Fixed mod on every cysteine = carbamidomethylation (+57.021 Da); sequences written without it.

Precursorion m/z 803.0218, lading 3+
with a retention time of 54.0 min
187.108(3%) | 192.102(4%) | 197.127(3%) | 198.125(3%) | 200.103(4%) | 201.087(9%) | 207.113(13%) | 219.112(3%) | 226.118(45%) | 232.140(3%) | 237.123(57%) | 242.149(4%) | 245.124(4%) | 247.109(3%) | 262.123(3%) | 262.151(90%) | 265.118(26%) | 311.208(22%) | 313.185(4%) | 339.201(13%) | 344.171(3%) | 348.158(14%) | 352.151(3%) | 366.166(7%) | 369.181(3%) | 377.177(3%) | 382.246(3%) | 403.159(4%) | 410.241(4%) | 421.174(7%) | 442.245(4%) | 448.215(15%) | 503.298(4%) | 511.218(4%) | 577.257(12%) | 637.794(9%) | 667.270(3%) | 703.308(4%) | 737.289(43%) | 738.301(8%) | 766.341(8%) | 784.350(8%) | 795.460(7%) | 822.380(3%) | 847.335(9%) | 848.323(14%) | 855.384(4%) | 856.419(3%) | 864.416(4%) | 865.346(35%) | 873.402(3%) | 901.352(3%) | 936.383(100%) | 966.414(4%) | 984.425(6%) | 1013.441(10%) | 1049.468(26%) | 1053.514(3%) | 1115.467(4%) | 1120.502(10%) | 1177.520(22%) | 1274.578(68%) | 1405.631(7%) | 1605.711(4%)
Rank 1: TYTYSSVAEMPGAIAQCEADSR
Estimated probability: 99%
Other contenders: none in contention
Elemental formula: C100H155N27O38S2; Calculated monoisotopic mass: 2406.0468 Da; Error: -1.3 ppm; Explained intensity: 83%; Bond coverage: 16 of 21; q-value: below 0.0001; Order not shown by the fragments: T1-Y2, Y4-V7, S21-R22
Interpreted peaks:
SV internal: 187.108
AQ internal: 200.103
AE internal: 201.087
PGA internal: 226.118
a_2: 237.123
GAI internal: 242.149
y_2-NH3: 245.124
b_2-H2O: 247.109
y_2: 262.151
b_2: 265.118
IAQ internal: 313.185
PGAI internal: 339.201
b_3-H2O: 348.158
TYS internal: 352.151
b_3: 366.166
y_3: 377.177
PGAIA internal: 410.241
y_4: 448.215
b_4-H2O: 511.218
y_5: 577.257
y_12²⁺: 637.794
y_13²⁺: 703.308
y_6: 737.289
b_7-H2O: 784.350
y_7-H2O: 847.335
y_7-NH3: 848.323
b_8-H2O: 855.384
y_7: 865.346
b_8: 873.402
y_8: 936.383
b_9-H2O: 984.425
y_9: 1049.468
b_10-H2O: 1115.467
y_10: 1120.502
y_11: 1177.520
y_12: 1274.578
y_13: 1405.631
y_15: 1605.711

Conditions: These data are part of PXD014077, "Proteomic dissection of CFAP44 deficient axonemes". Species sampled: Leishmania mexicana MHOM/GT/2001/U1103. Recorded for this sample: strain: MHOM/GT/2001/U1103 Cas9 T7; material: flagellar skeletons (axonemes) of promastigotes; genotype: parental (Cas9 T7); extract: detergent- and salt-insoluble flagellar skeleton fraction. Protein cleavage by trypsin. MS2 spectra: HCD, acquired on Q Exactive.